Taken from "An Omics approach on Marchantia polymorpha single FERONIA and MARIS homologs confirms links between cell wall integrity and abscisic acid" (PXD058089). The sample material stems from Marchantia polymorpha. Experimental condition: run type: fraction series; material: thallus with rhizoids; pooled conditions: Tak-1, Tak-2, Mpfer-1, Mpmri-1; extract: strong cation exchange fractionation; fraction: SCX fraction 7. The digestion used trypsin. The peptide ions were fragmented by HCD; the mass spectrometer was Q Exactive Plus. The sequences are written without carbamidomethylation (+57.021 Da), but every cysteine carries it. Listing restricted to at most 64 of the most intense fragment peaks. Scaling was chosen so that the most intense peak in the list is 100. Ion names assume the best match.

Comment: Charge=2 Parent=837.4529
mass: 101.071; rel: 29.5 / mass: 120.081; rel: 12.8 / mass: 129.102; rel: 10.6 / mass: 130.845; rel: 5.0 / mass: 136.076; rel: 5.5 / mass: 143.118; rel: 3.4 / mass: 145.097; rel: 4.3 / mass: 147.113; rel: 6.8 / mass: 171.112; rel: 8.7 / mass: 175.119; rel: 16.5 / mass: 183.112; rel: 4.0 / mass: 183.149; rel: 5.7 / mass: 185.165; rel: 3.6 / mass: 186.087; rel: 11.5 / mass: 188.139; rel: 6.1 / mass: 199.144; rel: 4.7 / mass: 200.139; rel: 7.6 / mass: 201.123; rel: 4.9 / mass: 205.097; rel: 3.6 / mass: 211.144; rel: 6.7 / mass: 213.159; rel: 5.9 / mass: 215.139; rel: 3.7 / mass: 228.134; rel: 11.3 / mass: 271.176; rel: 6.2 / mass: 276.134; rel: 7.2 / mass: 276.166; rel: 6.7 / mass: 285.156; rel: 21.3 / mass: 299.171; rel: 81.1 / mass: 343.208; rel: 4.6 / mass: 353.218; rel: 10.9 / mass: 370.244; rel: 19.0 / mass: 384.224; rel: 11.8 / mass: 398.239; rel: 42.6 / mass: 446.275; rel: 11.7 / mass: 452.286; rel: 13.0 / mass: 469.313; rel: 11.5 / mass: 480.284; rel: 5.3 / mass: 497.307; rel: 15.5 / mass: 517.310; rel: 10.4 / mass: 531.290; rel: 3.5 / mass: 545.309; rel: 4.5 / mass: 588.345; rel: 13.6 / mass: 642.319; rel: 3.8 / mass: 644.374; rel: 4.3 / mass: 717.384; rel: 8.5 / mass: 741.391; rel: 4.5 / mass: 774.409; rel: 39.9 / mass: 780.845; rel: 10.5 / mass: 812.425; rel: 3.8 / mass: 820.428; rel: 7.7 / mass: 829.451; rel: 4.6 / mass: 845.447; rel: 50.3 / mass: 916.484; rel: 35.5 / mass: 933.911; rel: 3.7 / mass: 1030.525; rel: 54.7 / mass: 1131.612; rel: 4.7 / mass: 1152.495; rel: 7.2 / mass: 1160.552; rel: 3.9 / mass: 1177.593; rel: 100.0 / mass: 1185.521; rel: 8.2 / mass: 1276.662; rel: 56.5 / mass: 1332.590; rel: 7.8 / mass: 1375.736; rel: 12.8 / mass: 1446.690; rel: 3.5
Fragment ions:
- y1, 175.119
- y2, 276.166
- y4, 446.275
- y5, 517.310
- y6, 588.345
- y7, 717.384
- y8, 774.409
- y9, 845.447
- y10, 916.484
- y11, 1030.525
- y12, 1177.593
- y13, 1276.662
- y14, 1375.736
- b2, 171.112
- b3, 299.171
- b4, 398.239
- b5, 497.307
- b6, 644.374
- b8, 829.451
- b5-NH3, 480.284
- b7-NH3, 741.391
- b8-NH3, 812.425
- a2, 143.118
- a3, 271.176
- a4, 370.244
- a5, 469.313
- GQ internal, 186.087
- VV internal, 199.144
- QV-CO internal, 200.139
- LT internal, 215.139
- QV internal, 228.134
- GQV internal, 285.156
- GQVV internal, 384.224
- imm. Q, 101.071
- imm. F, 120.081
Candidate: LGQVVFNAAGEAAGLTR
Chance of being right: 99%
Close rivals: nothing close
Modifications: none
Formula: C73H120N22O23
Monoisotopic mass: 1672.8897 Da
Intensity explained: 81%
Bonds covered: 14 of 16
From protein: NAD(P)-binding domain-containing protein (AXG93_685s1050, A0A176WFE3)
Organism: Marchantia polymorpha
Observed mass: 1672.891 Da
Order not shown by the fragments: L1-G2, G14-L15